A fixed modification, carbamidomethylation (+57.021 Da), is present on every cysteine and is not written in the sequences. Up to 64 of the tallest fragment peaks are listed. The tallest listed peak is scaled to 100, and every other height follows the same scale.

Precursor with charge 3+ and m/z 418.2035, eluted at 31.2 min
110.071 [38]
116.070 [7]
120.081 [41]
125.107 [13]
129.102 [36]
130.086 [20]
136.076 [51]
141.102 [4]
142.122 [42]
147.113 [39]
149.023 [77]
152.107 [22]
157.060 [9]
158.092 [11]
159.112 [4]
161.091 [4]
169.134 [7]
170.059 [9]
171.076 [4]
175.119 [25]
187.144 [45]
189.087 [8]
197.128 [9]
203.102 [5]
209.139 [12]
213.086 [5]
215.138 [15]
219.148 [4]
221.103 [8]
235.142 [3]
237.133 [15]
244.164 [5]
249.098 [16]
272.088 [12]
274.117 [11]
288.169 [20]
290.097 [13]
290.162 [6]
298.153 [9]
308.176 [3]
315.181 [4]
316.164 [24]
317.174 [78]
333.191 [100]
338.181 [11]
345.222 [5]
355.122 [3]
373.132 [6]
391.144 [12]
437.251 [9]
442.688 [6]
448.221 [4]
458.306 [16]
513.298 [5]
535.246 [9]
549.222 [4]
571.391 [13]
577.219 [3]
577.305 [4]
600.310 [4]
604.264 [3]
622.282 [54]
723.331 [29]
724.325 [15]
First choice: HVAETDYVYR (98%)
Formula: C56H81N15O18
Matched intensity: 17%
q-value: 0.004
Source protein: B3/B4 tRNA-binding domain-containing protein (HMPREF9195_01144, A0AA87NQL2)
Explained peaks: 175.119 = y1, 338.181 = y2, 437.251 = y3, 600.310 = y4, 237.133 = b2, 308.176 = b3, 158.092 = y1-NH3, 290.162 = b3-H2O, 209.139 = a2, 110.071 = immonium H, 136.076 = immonium Y
Likely co-fragmented peptide: LTSSDWK (2+, m/z 418.71): 147.113 = y1, 215.138 = b2, 333.191 = y2, 448.221 = y3, 535.246 = y4, 622.282 = y5, 723.331 = y6

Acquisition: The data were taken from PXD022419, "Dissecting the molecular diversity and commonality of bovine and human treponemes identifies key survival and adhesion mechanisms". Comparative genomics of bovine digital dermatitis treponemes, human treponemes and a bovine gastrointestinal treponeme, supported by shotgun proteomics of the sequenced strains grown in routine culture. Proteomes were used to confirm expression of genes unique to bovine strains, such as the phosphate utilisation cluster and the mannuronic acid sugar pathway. Conditions of this sample: material: cell pellet. Enzyme used for proteolysis: trypsin. Note that the instrument was Q Exactive.